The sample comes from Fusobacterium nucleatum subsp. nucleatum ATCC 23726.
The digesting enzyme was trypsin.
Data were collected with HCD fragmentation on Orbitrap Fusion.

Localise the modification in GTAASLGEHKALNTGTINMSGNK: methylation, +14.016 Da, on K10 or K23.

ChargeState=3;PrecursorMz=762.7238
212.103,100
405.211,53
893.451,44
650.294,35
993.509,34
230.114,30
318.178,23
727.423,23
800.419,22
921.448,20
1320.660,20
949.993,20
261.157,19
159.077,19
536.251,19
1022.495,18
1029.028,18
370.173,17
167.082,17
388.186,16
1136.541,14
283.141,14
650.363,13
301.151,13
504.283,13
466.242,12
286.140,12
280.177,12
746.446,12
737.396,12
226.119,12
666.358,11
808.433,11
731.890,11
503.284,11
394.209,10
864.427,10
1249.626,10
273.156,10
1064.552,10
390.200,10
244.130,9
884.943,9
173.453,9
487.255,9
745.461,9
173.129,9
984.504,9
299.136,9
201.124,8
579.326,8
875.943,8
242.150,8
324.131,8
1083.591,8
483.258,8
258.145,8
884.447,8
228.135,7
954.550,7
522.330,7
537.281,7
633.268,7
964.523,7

It is K10, and not K23, that fits y3+ at 318.178, y4+ at 405.211 and y6+ at 650.294. The modification is placed on K10, which gives GTAASLGEHK[+14.0157]ALNTGTINMSGNK.

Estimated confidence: strong, 90%
Fragment matches: y2+ +NK = 261.157 | y3+ +G = 318.178 | y4+ +S = 405.211 | y5+ +M = 536.251 | y6+ +N = 650.294 | y8+ +TI = 864.427 | y9+ +G = 921.448 | y10+ +T = 1022.495 | y11+ +N = 1136.541 | y12+ +L = 1249.626 | y13+ +A = 1320.660 | y14++ +K[+14.0157] = 731.890 | y15++ +H = 800.419 | y17++ +GE = 893.451 | y18++ +L = 949.993 | y19++ +S = 993.509 | y20++ +A = 1029.028 | y21++ +A = 1064.552 | b2+ +GT = 159.077 | b3+ +A = 230.114 | b4+ +A = 301.151 | b5+ +S = 388.186 | y2-NH3+ = 244.130 | y6-NH3+ = 633.268 | y17-H2O++ = 884.447 | y17-NH3++ = 884.943 | y19-H2O++ = 984.504 | b3-H2O+ = 212.103 | b4-H2O+ = 283.141 | b5-H2O+ = 370.173 | b6-H2O+ = 483.258 | a4+ = 273.156 | int(SL-CO) = 173.129 | int(SL) = 201.124 | int(LN) = 228.135 | int(SLG) = 258.145 | int(HK[+14.0157]) = 280.177 | int(GEH) = 324.131 | int(GEHK[+14.0157]) = 466.242